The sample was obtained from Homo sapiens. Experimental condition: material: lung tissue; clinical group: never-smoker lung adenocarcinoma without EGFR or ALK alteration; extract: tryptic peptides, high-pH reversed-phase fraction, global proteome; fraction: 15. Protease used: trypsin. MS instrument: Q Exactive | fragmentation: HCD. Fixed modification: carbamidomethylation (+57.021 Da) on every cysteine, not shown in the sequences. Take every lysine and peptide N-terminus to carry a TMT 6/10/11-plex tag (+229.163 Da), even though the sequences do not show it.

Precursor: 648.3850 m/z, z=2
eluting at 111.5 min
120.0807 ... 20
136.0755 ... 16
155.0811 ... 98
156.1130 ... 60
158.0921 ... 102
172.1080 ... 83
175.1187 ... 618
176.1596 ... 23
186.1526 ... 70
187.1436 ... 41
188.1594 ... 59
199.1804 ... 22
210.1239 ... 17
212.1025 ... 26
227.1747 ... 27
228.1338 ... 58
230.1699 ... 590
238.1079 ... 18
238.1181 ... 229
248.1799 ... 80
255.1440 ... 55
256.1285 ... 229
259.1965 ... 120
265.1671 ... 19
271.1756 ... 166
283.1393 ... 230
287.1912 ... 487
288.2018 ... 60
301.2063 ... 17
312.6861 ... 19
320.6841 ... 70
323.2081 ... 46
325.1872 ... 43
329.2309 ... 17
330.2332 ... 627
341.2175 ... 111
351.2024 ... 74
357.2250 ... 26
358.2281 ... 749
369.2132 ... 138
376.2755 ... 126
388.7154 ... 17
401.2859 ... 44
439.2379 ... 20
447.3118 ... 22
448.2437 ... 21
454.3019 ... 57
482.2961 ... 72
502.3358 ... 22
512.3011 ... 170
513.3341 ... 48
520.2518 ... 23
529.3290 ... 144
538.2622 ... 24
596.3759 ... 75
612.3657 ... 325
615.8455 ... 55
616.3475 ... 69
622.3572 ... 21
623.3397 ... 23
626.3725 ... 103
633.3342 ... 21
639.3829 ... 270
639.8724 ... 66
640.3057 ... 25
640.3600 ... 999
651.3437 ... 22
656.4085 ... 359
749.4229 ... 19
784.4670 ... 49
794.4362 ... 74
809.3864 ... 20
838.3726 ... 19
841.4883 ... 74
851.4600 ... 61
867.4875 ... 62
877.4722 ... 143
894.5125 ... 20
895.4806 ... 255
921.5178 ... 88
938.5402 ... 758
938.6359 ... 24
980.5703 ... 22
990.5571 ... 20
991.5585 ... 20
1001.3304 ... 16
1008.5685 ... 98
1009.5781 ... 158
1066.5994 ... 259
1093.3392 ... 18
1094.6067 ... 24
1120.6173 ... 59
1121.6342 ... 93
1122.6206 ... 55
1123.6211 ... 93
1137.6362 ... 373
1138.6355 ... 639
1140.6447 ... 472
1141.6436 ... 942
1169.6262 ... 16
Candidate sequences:
  GAPGQPGTILR | 99%
Modified residues: only the fixed ones | Calculated mass: 1294.7560 Da | Explained intensity: 63% | Bond coverage: 9 of 10 | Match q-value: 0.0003 | Species: Homo sapiens | Measured neutral mass: 1294.755 Da | Order not shown by the fragments: P6-G7
Fragment ions: 175.1187 (y1+) | 288.2018 (y2+) | 401.2859 (y3+) | 502.3358 (y4+) | 656.4085 (y6+) | 784.4670 (y7+) | 841.4883 (y8+) | 938.5402 (y9+) | 1009.5781 (y10+) | 287.1912 (b1+) | 358.2281 (b2+) | 512.3011 (b4+) | 640.3600 (b5+) | 794.4362 (b7+) | 895.4806 (b8+) | 1008.5685 (b9+) | 158.0921 (y1-NH3+) | 271.1756 (y2-NH3+) | 921.5178 (y9-NH3+) | 623.3397 (b5-NH3+) | 877.4722 (b8-H2O+) | 990.5571 (b9-H2O+) | 259.1965 (a1+) | 330.2332 (a2+) | 612.3657 (a5+) | 867.4875 (a8+) | 980.5703 (a9+) | 639.3829 (p-H2O++) | 639.8724 (p-NH3++) | 155.0811 (PG internal) | 199.1804 (IL-CO internal) | 227.1747 (IL internal) | 238.1181 (PGT-H2O internal) | 256.1285 (PGT internal) | 283.1393 (PGQ internal) | 369.2132 (PGTI internal) | 482.2961 (PGTIL internal) | 538.2622 (PGQPGT internal) | 230.1699 (intact tag) | 991.5585 (b9-H2O+ isotope)